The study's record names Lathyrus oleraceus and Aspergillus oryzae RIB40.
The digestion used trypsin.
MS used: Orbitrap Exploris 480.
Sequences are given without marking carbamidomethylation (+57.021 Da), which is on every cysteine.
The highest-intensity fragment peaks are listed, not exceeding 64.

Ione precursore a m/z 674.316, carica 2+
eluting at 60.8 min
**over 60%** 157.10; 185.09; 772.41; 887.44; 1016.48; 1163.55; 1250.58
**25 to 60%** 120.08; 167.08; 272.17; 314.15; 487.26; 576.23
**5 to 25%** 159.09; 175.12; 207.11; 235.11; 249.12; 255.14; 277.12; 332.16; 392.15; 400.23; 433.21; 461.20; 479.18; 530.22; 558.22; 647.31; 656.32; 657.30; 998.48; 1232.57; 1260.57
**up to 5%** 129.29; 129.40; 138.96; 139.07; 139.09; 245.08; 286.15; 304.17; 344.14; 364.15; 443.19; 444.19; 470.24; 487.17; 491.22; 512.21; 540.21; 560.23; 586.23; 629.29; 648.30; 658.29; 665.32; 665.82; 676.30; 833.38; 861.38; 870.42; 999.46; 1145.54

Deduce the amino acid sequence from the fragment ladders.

The precursor has m/z 674.316 and charge 2+, which gives a neutral mass of 1346.617 Da.

In the y series, reading runs from the C-terminus and begins at water plus a proton (19.018):
y1 175.12: +156.10 = R
y2 272.17: +97.05 = P
y3 400.23: +128.06 = Q
y4 487.26: +87.03 = S
y6 772.41: +285.15 = possibly E + R, or V + W (order not shown)
y7 887.44: +115.03 = D
y8 1016.48: +129.04 = E
y9 1163.55: +147.07 = F
y10 1250.58: +87.03 = S
Subtracting the last y ion from MH+: 97.04 = P

Beginning at a proton (1.007), read the b ions from the N-terminus:
b2 185.09: +184.08 = possibly P + S (order not shown)
b3 332.16: +147.07 = F
b4 461.20: +129.04 = E
b5 576.23: +115.03 = D
b7 861.38: +285.15 = possibly E + R, or V + W (order not shown)

So far the sequence reads PSFED[gap 285.15]SQPR, with masses in place of the unread parts.

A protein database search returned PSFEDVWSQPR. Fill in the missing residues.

VW weighs 285.148, for the gap of 285.15.
Peptide mass: 1346.626 Da (calculated).

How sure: confident, 99%
Assigned peaks: y10 1250.58, y9 1163.55, y7 887.44, b2 185.09, y8 1016.48, y6 772.41, a2 157.10, y4 487.26, immonium F 120.08, b5 576.23, y2 272.17, b2-H2O 167.08, b3-H2O 314.15, b4 461.20, y2-NH3 255.14, b3 332.16, internal-SF-CO 207.11, internal-FED 392.15, internal-EDVW 530.22, y3 400.23, y10-H2O 1232.57, internal-FE 277.12, internal-SF 235.11, b5-H2O 558.22, a4 433.21, internal-SFED 479.18, y8-H2O 998.48, internal-FE-CO 249.12, y5-NH3 656.32, y1 175.12, immonium W 159.09, internal-SFE 364.15, b4-H2O 443.19, p-H2O²⁺ iso1 665.82, p-H2O²⁺ 665.32, a7 833.38, internal-FEDV 491.22, internal-ED 245.08, y9-H2O 1145.54, internal-VW 286.15, y7-NH3 870.42, y4-NH3 470.24, a3 304.17, b7 861.38, internal-EDV 344.14